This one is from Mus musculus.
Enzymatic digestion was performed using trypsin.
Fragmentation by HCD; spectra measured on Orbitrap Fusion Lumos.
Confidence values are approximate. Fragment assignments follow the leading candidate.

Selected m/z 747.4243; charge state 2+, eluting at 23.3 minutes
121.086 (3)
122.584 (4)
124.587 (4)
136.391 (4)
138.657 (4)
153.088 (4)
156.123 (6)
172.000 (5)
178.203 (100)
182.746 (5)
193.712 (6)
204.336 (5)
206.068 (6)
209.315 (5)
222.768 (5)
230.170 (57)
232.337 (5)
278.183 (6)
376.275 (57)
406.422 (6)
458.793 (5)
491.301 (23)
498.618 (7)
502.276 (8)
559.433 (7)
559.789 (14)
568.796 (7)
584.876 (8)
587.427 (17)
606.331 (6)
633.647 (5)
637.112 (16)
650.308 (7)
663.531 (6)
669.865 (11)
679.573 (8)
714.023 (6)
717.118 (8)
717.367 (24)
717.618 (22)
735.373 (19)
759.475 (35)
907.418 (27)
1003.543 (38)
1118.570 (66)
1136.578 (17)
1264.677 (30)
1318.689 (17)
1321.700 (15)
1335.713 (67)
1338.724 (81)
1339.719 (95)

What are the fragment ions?
1118.570,b6
376.275,y1
230.170,intact tag
1003.543,b5
759.475,b3
907.418,y6
717.367,y4-H2O
491.301,y2
735.373,y4
587.427,b1
559.789,b6 2+
502.276,b5 2+
559.433,a1
606.331,y3

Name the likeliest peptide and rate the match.
[TMT6plex]-K[TMT6plex]GDEDDK[TMT6plex]
ID confidence: 0.95